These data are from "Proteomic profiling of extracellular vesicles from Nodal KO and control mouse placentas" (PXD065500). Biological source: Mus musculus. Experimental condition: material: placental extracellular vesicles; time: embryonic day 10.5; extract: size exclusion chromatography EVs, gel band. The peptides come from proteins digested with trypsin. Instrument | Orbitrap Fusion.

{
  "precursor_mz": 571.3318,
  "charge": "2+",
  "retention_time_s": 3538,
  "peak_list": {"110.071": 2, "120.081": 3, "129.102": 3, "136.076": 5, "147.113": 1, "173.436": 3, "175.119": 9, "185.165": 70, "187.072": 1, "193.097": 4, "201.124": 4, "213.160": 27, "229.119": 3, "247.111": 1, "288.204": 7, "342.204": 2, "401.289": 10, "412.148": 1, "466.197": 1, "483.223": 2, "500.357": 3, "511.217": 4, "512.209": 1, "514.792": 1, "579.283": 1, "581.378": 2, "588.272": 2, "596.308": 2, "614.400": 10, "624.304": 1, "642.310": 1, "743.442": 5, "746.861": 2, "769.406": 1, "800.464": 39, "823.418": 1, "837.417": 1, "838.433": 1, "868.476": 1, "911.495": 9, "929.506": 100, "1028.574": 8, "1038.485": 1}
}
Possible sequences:
1) LVEGENVLLR: 0.99
Molecular formula: C50H88N14O16
Calculated monoisotopic mass: 1140.6503 Da
Bond coverage: 9 of 9
Explained peaks: 175.119 [y1+] | 185.165 [a2+] | 187.072 [internal EG] | 201.124 [internal VE-CO] | 213.160 [b2+] | 229.119 [internal VE] | 288.204 [y2+] | 342.204 [b3+] | 401.289 [y3+] | 500.357 [y4+] | 514.792 [y9++] | 614.400 [y5+] | 624.304 [b6-H2O+] | 642.310 [b6+] | 743.442 [y6+] | 800.464 [y7+] | 911.495 [y8-H2O+] | 929.506 [y8+] | 1028.574 [y9+]